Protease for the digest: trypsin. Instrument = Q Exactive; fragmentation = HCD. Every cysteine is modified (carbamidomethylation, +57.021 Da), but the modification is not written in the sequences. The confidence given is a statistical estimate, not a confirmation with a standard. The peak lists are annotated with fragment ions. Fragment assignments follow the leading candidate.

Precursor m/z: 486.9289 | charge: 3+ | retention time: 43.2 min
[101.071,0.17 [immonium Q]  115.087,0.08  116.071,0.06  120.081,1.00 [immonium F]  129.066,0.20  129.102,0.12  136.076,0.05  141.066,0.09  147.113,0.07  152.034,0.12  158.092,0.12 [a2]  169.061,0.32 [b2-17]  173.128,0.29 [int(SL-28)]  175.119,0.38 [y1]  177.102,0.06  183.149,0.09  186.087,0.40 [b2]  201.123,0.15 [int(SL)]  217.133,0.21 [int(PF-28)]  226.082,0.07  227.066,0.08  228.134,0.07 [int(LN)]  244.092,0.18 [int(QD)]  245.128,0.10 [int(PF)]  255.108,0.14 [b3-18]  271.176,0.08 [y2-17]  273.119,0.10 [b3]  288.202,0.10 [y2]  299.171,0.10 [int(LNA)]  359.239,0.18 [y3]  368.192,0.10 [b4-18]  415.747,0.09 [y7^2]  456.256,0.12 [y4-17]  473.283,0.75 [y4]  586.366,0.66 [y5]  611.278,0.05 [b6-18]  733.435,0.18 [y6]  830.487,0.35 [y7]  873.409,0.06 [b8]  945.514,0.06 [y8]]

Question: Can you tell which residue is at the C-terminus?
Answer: Arginine (R).

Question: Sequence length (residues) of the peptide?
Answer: Peptide length = 13 residues.

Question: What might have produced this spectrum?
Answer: GQSLQDPFLNALR (0.99)